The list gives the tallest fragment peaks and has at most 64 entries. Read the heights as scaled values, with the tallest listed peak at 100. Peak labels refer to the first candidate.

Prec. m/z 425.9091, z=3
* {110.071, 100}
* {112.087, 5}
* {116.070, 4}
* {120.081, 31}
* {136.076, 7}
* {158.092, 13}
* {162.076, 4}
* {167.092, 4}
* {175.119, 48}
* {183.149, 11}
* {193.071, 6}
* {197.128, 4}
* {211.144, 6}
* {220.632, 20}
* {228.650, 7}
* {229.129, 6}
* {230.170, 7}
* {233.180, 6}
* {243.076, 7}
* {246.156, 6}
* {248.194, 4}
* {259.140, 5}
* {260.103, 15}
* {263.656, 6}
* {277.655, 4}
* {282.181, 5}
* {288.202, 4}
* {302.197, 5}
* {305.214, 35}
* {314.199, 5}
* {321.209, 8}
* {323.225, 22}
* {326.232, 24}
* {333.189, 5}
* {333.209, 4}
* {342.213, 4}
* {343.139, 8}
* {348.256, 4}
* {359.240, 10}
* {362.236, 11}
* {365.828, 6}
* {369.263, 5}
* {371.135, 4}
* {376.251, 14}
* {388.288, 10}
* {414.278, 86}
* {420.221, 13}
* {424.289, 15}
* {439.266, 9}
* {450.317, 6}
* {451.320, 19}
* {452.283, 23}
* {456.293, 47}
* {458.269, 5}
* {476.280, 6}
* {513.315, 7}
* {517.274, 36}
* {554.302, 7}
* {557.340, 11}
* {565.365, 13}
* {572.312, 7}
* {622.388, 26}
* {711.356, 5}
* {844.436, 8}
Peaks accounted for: 175.12 [y1 +R], 333.19 [y3 +GT], 420.22 [y4 +S], 517.27 [y5 +P], 259.14 [y5++], 711.36 [y7 +GH], 452.28 [b1 +(+304.21)-F], 565.37 [b2 +L], 622.39 [b3 +G], 158.09 [y1-NH3], 424.29 [a1], 110.07 [Imm-H], 112.09 [Imm-R-NH3], 120.08 [Imm-F], 305.21 [cleaved tag]
Interpretation: (+304.21)-FLGHPSGTR
Certainty: 99%
PTMs: a TMTpro tag on the N-terminus
Elemental formula: C51[13C]7H91N15[15N]2O15
Calculated mass: 1274.7056 Da
Mass error: -0.1 ppm
Explained intensity: 42%
Cleavages seen: 7 of 8
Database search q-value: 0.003
Species: Mus musculus
Order not shown by the fragments: G7-T8

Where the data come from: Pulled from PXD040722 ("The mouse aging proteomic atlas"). The specimen is from Mus musculus. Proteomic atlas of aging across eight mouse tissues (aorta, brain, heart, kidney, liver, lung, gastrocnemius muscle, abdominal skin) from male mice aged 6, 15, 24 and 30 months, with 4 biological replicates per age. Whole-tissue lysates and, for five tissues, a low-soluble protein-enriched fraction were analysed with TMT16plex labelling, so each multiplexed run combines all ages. Recorded for this sample: strain: C57BL/6J; genotype: wild type; mixed in run: ages 6, 15, 24 and 30 months. The enzyme used for digestion was trypsin. Acquisition instrument: Orbitrap Fusion Lumos.